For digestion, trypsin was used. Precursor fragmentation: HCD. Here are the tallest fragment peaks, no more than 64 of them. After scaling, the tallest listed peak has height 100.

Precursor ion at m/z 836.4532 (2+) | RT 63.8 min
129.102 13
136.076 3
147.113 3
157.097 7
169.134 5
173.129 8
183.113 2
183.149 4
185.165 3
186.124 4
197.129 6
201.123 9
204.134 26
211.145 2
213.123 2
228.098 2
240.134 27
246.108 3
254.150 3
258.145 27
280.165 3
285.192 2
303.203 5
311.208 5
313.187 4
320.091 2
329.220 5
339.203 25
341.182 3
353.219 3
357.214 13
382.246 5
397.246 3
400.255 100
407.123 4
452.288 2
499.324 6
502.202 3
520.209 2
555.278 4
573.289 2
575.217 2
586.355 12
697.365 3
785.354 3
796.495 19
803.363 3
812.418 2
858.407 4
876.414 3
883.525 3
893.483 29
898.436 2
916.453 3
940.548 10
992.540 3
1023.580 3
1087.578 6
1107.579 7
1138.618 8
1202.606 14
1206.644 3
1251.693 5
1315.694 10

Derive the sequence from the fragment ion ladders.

The neutral mass of the precursor (m/z 836.4532, 2+) is 1670.892 Da.

y series | from C-terminus | start H2O + H+ (19.018):
y1 147.113: +128.095 = K
y2 204.134: +57.021 = G
y3 303.203: +99.069 = V
y4 400.255: +97.052 = P
y5 499.324: +99.069 = V
y6 586.355: +87.031 = S
y8 796.495: +210.140 = a gap consistent with L/I + P
y9 883.525: +87.030 = S
y10 940.548: +57.023 = G
y11 1087.578: +147.030 = M(+15.99)
y12 1202.606: +115.028 = D
y13 1315.694: +113.088 = L/I
The gap from the last y ion to the whole peptide (MH+) is 356.21, which corresponds to an unresolved gap

b series, reading in from the N-terminus, initial value a proton (1.007):
b(n) 157.097: +156.090 = a gap consistent with R, or G + V
b(n) 258.145: +101.048 = T
b(n) 357.214: +99.069 = V
b(n) 876.414: +519.200 = an unresolved gap

Reading, N- to C-terminus: [gap 156.090]TVLDM(ox)GS[gap 210.140]SVPVGK (unresolved stretches are given as masses). Read L as L or I.

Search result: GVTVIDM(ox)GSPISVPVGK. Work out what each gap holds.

The gap of 156.090 is GV, calculated 156.090.
The gap of 210.140 is PI, calculated 210.137.
Peptide mass: 1670.891 Da (calculated).

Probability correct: 0.99
Peak identities: {"147.113": "y1", "204.134": "y2", "303.203": "y3", "400.255": "y4", "499.324": "y5", "586.355": "y6", "796.495": "y8", "883.525": "y9", "940.548": "y10", "1087.578": "y11", "1202.606": "y12", "1315.694": "y13", "157.097": "b2", "258.145": "b3", "357.214": "b4", "876.414": "b9", "186.124": "y2-H2O", "285.192": "y3-H2O", "382.246": "y4-H2O", "1023.580": "y11-CH4SO", "1138.618": "y12-CH4SO", "1251.693": "y13-CH4SO", "240.134": "b3-H2O", "339.203": "b4-H2O", "452.288": "b5-H2O", "812.418": "b9-CH4SO", "858.407": "b9-H2O", "129.102": "a2", "329.220": "a4", "169.134": "internal VP-CO", "173.129": "internal VT-CO", "183.113": "internal VT-H2O", "183.149": "internal PI-CO", "197.129": "internal VP", "201.123": "internal VT", "211.145": "internal PI", "254.150": "internal PVG", "320.091": "internal DM(ox)G", "353.219": "internal VPVG", "397.246": "internal PISV", "407.123": "internal DM(ox)GS"}